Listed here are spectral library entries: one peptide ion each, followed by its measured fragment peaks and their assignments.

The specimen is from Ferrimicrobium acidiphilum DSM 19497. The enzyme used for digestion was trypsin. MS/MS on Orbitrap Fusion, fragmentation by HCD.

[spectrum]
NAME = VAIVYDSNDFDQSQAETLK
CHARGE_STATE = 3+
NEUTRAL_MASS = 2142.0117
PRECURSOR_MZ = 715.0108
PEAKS
- 171.113 (Intensität 0.185) "b2+"
- 185.128 (Intensität 0.077) "int(AI)"
- 239.175 (Intensität 0.175)
- 260.197 (Intensität 0.081) "y2+"
- 284.198 (Intensität 0.516) "b3+"
- 311.172 (Intensität 0.104)
- 341.802 (Intensität 0.084)
- 361.245 (Intensität 0.246) "y3+"
- 383.264 (Intensität 0.274) "b4+"
- 400.750 (Intensität 0.098)
- 432.137 (Intensität 0.092) "int(DSND)"
- 433.244 (Intensität 0.089)
- 440.254 (Intensität 0.082)
- 443.732 (Intensität 0.114) "y8-H2O++"
- 447.261 (Intensität 0.087) "int(AIVY)"
- 457.278 (Intensität 0.810)
- 490.291 (Intensität 0.138) "y4+"
- 506.297 (Intensität 0.324)
- 556.346 (Intensität 0.097)
- 556.826 (Intensität 0.119)
- 561.324 (Intensität 0.340) "y5+"
- 595.199 (Intensität 0.127)
- 657.395 (Intensität 0.563)
- 687.405 (Intensität 0.276)
- 689.388 (Intensität 0.306) "y6+"
- 693.895 (Intensität 0.103)
- 756.465 (Intensität 0.300)
- 776.417 (Intensität 1.000) "y7+"
- 800.492 (Intensität 0.509)
- 807.352 (Intensität 0.095)
- 843.503 (Intensität 0.256)
- 857.292 (Intensität 0.112)
- 871.889 (Intensität 0.152) "y15-H2O++"
- 872.374 (Intensität 0.181) "y15-NH3++"
- 881.386 (Intensität 0.129)
- 887.453 (Intensität 0.310) "y8-NH3+"
- 899.560 (Intensität 0.496)
- 901.585 (Intensität 0.095)
- 904.475 (Intensität 0.421) "y8+"
- 977.469 (Intensität 0.356) "b9+"
- 978.446 (Intensität 0.100) "y17-NH3++"
- 986.601 (Intensität 0.120)
- 1001.473 (Intensität 0.115)
- 1002.471 (Intensität 0.178) "y9-NH3+"
- 1011.584 (Intensität 0.386)
- 1013.576 (Intensität 0.098)
- 1019.504 (Intensität 0.689) "y9+"
- 1068.624 (Intensität 0.131)
- 1069.609 (Intensität 0.111)
- 1073.630 (Intensität 0.154)
- 1112.630 (Intensität 0.136)
- 1130.638 (Intensität 0.268)
- 1166.573 (Intensität 0.238) "y10+"
- 1242.669 (Intensität 0.110)
- 1281.585 (Intensität 0.135) "y11+"
- 1284.835 (Intensität 0.098)
Match confidence: firm

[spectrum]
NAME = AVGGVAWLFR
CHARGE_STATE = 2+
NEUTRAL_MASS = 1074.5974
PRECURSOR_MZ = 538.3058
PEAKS
- 115.087 (Intensität 0.010)
- 120.080 (Intensität 0.039) "imm F"
- 129.102 (Intensität 0.013)
- 132.575 (Intensität 0.010)
- 143.106 (Intensität 0.022)
- 143.118 (Intensität 0.356) "a2+"
- 171.112 (Intensität 0.118) "b2+"
- 173.385 (Intensität 0.029)
- 175.118 (Intensität 0.036) "y1+"
- 186.125 (Intensität 0.011)
- 214.119 (Intensität 0.026) "int(VGG)"
- 228.134 (Intensität 0.016) "b3+"
- 257.160 (Intensität 0.012) "a4+"
- 285.156 (Intensität 0.077) "b4+"
- 285.191 (Intensität 0.024)
- 308.274 (Intensität 0.012)
- 322.187 (Intensität 0.033) "y2+"
- 339.203 (Intensität 0.020)
- 342.188 (Intensität 0.012)
- 355.857 (Intensität 0.014)
- 355.947 (Intensität 0.013)
- 356.230 (Intensität 0.022)
- 435.272 (Intensität 0.057) "y3+"
- 471.237 (Intensität 0.015)
- 507.779 (Intensität 0.022)
- 510.291 (Intensität 0.025)
- 575.310 (Intensität 0.016)
- 595.273 (Intensität 0.016)
- 601.330 (Intensität 0.038)
- 615.720 (Intensität 0.014)
- 621.352 (Intensität 0.129) "y4+"
- 648.349 (Intensität 0.035)
- 692.389 (Intensität 0.318) "y5+"
- 791.457 (Intensität 0.043) "y6+"
- 848.478 (Intensität 0.074) "y7+"
- 904.494 (Intensität 0.027)
- 905.500 (Intensität 1.000) "y8+"
- 1004.562 (Intensität 0.014) "y9+"
Match confidence: firm

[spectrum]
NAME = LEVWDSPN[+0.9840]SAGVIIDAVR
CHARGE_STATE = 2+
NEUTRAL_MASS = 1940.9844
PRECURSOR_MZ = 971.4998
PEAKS
- 172.864 (Intensität 0.068)
- 173.398 (Intensität 0.835)
- 187.540 (Intensität 0.063)
- 215.139 (Intensität 0.089) "a2+"
- 243.135 (Intensität 0.431) "b2+"
- 281.115 (Intensität 0.106)
- 282.118 (Intensität 0.110)
- 342.203 (Intensität 0.200) "b3+"
- 349.152 (Intensität 0.154)
- 401.199 (Intensität 0.079)
- 420.224 (Intensität 0.124)
- 434.236 (Intensität 0.094)
- 444.224 (Intensität 0.109)
- 445.228 (Intensität 0.111)
- 448.222 (Intensität 0.118)
- 462.235 (Intensität 0.266)
- 516.283 (Intensität 0.102)
- 533.310 (Intensität 0.092)
- 534.313 (Intensität 0.112)
- 559.247 (Intensität 0.086)
- 561.302 (Intensität 0.113)
- 562.308 (Intensität 0.200)
- 564.286 (Intensität 0.085)
- 573.346 (Intensität 0.094) "y5+"
- 578.275 (Intensität 0.113)
- 591.280 (Intensität 0.193)
- 592.282 (Intensität 0.198)
- 606.836 (Intensität 0.174) "y12++"
- 607.327 (Intensität 0.094)
- 646.335 (Intensität 0.092)
- 650.356 (Intensität 0.129) "y13++"
- 663.359 (Intensität 0.185)
- 673.339 (Intensität 0.194)
- 686.419 (Intensität 0.098) "y6+"
- 690.348 (Intensität 0.203)
- 691.354 (Intensität 0.433)
- 810.420 (Intensität 0.125)
- 820.402 (Intensität 0.136)
- 838.420 (Intensität 0.302)
- 842.518 (Intensität 0.120) "y8+"
- 894.102 (Intensität 0.083)
- 913.565 (Intensität 0.160)
- 1000.581 (Intensität 0.246) "y10+"
- 1048.485 (Intensität 0.080)
- 1097.609 (Intensität 0.090) "y11-H2O+"
- 1115.599 (Intensität 0.180) "y11+"
- 1136.551 (Intensität 0.125)
- 1212.663 (Intensität 1.000) "y12+"
- 1250.627 (Intensität 0.105)
- 1299.694 (Intensität 0.351) "y13+"
- 1414.714 (Intensität 0.495) "y14+"
- 1600.804 (Intensität 0.113) "y15+"
Match confidence: firm

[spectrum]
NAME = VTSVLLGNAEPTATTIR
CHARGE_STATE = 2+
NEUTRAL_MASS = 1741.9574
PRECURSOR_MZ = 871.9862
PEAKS
- 155.964 (Intensität 0.052)
- 173.406 (Intensität 0.111)
- 179.266 (Intensität 0.056)
- 234.551 (Intensität 0.067)
- 247.232 (Intensität 0.061)
- 270.145 (Intensität 0.085) "b3-H2O+"
- 288.153 (Intensität 0.066) "b3+"
- 369.216 (Intensität 0.103) "b4-H2O+"
- 759.438 (Intensität 0.447) "y7+"
- 888.481 (Intensität 0.180) "y8+"
- 959.516 (Intensität 0.241) "y9+"
- 1073.565 (Intensität 0.167) "y10+"
- 1130.585 (Intensität 1.000) "y11+"
- 1233.626 (Intensität 0.076)
- 1243.664 (Intensität 0.425) "y12+"
- 1339.755 (Intensität 0.067)
- 1356.753 (Intensität 0.227) "y13+"
Match confidence: firm